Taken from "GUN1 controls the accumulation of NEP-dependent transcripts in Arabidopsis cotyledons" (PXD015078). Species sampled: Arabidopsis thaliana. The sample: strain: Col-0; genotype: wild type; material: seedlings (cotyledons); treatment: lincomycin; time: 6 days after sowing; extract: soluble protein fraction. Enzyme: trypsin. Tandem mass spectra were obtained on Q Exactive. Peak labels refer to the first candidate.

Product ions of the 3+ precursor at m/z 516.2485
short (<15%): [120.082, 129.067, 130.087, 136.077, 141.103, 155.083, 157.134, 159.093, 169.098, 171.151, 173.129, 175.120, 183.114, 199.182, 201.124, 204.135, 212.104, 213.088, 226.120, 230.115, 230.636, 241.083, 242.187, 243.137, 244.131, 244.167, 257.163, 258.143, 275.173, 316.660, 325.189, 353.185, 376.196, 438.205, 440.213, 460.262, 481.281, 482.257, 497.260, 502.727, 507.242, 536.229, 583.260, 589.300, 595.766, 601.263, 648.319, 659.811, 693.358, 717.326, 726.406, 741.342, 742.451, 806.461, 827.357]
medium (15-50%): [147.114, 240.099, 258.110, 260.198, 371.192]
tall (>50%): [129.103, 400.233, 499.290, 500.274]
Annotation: Imm-W = 159.093, y1 = 175.120, a2 = 201.124, y3++ = 230.636, y5++ = 316.660, y7++ = 438.205, y10+++ = 440.213, y3 = 460.262, y8++ = 502.727, y9++ = 595.766, y10++ = 659.811, y11++ = 717.326
Best candidate: LDKWEQDGDERR, 0.90
Modifications: none | Elemental formula: C64H99N21O24 | Calculated monoisotopic mass: 1545.7172 Da | Precursor error: +4.2 ppm | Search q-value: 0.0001 | Residues the ladder does not order: Q6-D7, G8-D9, E10-R11